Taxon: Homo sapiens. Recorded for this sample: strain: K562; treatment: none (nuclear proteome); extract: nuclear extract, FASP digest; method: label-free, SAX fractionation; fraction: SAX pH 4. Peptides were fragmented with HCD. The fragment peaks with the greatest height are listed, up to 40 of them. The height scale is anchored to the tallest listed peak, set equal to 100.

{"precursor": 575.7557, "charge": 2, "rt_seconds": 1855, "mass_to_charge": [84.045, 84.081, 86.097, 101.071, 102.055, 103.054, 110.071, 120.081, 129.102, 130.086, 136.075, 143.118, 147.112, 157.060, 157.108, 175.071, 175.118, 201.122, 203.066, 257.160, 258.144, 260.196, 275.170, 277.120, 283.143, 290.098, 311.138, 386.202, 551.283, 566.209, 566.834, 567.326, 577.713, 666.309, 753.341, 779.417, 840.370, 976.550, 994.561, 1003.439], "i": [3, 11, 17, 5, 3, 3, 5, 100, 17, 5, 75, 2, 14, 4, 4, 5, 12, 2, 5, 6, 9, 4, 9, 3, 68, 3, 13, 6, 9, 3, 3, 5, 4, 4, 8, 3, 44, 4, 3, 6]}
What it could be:
  FYSSDFEQK 0.99
Formula: C53H71N11O18
Share of listed intensity explained: 86%
Bond coverage: 7 of 8
From protein: Nucleolar pre-ribosomal-associated protein 1 (URB1, O60287)
Protein's organism: Homo sapiens
Fragment annotation:
84.05 immonium E-18
84.08 immonium K-17
101.07 immonium Q
102.06 immonium E
120.08 immonium F
129.10 y1-18
130.09 y1-17
136.08 immonium Y
147.11 y1
157.06 int(SS-18)
175.07 int(SS)
203.07 int(SD)
257.16 y2-18
258.14 y2-17
275.17 y2
277.12 int(FE)
283.14 a2
290.10 int(SSD)
311.14 b2
386.20 y3-18
551.28 y4
666.31 y5
753.34 y6
840.37 y7
1003.44 y8